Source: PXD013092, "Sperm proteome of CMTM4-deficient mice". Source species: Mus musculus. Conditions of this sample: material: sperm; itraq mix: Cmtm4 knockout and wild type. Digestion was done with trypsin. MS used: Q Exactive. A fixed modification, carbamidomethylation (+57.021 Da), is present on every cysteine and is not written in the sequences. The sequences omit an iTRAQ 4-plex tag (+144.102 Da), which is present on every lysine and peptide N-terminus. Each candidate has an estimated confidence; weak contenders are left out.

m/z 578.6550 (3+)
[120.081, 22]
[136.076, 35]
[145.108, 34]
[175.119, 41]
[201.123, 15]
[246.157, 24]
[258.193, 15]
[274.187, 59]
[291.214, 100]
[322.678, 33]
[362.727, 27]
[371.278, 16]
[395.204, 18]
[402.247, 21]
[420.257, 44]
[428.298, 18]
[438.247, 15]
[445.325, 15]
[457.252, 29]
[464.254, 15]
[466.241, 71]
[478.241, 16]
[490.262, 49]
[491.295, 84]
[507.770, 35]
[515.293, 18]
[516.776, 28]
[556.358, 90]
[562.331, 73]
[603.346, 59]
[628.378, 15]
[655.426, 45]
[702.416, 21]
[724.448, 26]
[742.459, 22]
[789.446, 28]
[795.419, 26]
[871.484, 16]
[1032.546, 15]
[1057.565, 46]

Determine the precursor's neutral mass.
1732.943 Da [(m/z − 1.00728) × 3].

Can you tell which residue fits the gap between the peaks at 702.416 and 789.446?
The separation is 87.030, consistent with serine (S) at residue mass 87.032.

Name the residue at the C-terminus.
Arginine [R].

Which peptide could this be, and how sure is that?
#1 LDRDLSTSVLSEVR (99%)

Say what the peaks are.
cleaved tag	145.108
y1	175.119
b1	258.193
y2	274.187
b4(2+)	322.678
b7-18(2+)	464.254
y4	490.262
b8-18(2+)	507.770
b8(2+)	516.776
y5	603.346
y6	702.416
y7	789.446
b8	1032.546